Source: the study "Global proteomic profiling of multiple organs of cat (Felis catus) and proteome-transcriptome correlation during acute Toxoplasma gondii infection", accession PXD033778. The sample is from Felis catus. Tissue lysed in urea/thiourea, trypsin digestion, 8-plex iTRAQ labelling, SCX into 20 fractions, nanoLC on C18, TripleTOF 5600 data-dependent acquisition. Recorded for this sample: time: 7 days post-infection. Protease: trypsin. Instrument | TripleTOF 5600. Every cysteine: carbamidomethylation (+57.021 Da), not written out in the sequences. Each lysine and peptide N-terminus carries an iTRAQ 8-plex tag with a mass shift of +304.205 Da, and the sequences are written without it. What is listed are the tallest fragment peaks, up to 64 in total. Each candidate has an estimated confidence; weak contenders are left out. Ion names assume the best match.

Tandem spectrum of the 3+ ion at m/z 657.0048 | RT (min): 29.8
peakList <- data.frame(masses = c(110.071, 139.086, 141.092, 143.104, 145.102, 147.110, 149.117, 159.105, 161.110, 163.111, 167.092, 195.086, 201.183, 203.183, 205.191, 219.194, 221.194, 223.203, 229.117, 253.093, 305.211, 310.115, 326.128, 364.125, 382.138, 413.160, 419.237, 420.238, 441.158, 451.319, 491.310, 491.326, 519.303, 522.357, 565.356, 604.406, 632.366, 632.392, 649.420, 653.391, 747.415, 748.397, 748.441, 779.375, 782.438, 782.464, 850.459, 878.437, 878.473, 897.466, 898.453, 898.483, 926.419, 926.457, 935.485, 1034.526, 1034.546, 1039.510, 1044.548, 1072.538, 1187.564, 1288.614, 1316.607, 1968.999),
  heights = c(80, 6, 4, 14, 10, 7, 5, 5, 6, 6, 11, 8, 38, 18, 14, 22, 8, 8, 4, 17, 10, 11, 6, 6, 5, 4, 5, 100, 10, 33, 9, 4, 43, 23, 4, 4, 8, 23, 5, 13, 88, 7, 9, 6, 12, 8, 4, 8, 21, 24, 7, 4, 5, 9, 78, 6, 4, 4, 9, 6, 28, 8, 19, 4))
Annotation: imm. H = 110.071 | int. GH-CO = 167.092 | int. GH = 195.086 | int. LD = 229.117 | int. HD = 253.093 | tag ion = 305.211 | int. GHD = 310.115 | int. MGH = 326.128 | int. HDE-H2O = 364.125 | int. HDE = 382.138 | b1 = 420.238 | int. DMGH = 441.158 | y1 = 451.319 | a2 = 491.310 | b2 = 519.303 | y2 = 522.357 | a3 = 604.406 | b3 = 632.392 | y3 = 653.391 | b4 = 747.415 | y4 = 782.438 | y5 = 897.466 | b6 = 935.485 | y6 = 1034.526 | a7 = 1044.548 | b7 = 1072.538 | b8 = 1187.564 | a9 = 1288.614 | b9 = 1316.607 | precursor = 1968.999
Shortlist:
1. DVLDMGHDEMAK (confidence 99%)
Modified residues: only the fixed ones | Molecular formula: C69[13C]14H137N21[15N]2O27S2 | Explained intensity: 70% | Bonds covered: 10 of 11 | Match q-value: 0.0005 | Protein match: 6-phosphogluconate dehydrogenase, decarboxylating (PGD, A0ABI8A0Y7) | Position in protein: 207-218 | Taxon: Felis catus | Measured neutral mass: 1967.993 Da